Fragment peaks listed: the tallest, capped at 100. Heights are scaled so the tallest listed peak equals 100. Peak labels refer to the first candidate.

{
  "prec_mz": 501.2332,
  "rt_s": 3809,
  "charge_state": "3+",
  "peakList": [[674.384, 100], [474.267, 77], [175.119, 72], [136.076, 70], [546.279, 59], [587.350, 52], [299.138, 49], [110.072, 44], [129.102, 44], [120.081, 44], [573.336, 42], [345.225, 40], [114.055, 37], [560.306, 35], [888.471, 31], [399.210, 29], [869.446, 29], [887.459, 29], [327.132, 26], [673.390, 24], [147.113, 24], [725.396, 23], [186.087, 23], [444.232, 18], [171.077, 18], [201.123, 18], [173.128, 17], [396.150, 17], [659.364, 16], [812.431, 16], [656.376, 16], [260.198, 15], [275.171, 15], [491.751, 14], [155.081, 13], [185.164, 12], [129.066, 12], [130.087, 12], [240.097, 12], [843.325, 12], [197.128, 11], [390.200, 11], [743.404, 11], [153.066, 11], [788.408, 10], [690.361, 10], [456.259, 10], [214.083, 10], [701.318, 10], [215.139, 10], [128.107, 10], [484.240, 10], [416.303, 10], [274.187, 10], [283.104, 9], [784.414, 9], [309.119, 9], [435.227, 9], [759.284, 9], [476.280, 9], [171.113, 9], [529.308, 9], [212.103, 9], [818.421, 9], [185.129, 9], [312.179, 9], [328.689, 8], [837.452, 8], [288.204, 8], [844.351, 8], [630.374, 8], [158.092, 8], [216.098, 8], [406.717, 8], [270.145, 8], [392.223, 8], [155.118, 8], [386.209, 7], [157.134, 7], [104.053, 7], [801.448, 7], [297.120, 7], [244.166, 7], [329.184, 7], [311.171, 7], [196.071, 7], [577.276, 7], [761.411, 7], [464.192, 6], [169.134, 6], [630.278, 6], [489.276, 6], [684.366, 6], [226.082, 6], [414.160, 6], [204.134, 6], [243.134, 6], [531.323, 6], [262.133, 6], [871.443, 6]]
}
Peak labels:
m/z 175.119: y1 +R
m/z 312.179: y2 +H
m/z 399.210: y3 +S
m/z 546.279: y4 +F
m/z 659.364: y5 +L
m/z 788.408: y6 +E
m/z 843.325: b7
m/z 158.092: y1-NH3
m/z 104.053: imm(M)
m/z 110.072: imm(H)
m/z 120.081: imm(F)
Assignment: HKDSMDELFSHR (prob. 0.98)
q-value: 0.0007
Protein match: Microtubule-actin cross-linking factor 1, isoforms 6/7 (Macf1, Q69ZZ9)
Species: Mus musculus
Measured neutral mass: 1500.678 Da

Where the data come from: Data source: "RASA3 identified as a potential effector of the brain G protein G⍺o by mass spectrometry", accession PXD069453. Organism(s): Mus musculus. Sample conditions: material: whole brain lysate immunoprecipitate; treatment: anti-Gαo IP, GDP; dose: 100 µM nucleotide; extract: gel plug in-gel tryptic digest. Digestion of the proteins employed trypsin. Instrument = Q Exactive Plus.